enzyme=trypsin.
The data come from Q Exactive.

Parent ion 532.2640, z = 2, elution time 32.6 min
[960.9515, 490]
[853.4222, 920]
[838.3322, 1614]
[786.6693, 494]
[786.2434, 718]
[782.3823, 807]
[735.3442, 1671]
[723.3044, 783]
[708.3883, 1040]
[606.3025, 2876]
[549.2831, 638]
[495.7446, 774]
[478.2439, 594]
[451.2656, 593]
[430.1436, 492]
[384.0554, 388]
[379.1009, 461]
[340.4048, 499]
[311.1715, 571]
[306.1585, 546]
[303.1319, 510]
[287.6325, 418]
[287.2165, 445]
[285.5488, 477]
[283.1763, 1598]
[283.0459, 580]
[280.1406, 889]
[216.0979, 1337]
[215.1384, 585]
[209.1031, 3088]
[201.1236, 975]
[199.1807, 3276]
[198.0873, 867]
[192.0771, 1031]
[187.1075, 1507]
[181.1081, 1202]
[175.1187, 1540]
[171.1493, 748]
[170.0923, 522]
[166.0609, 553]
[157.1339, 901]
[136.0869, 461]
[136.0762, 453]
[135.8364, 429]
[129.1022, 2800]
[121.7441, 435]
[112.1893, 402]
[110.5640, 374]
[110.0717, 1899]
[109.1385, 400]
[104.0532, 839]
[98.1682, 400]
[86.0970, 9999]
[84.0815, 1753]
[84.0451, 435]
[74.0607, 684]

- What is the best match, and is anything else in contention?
  * GGTLEGAATMR, probability 99%

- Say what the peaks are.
  175.1187 -> y1, 306.1585 -> y2, 478.2439 -> y4, 549.2831 -> y5, 606.3025 -> y6, 735.3442 -> y7, 216.0979 -> b3, 198.0873 -> b3-18, 311.1715 -> b4-18, 74.0607 -> Imm-T, 84.0451 -> Imm-E-18, 86.0970 -> Imm-L/I, 104.0532 -> Imm-M

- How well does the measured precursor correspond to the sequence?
  The error is +0.6 ppm relative to the theoretical m/z of 532.2637.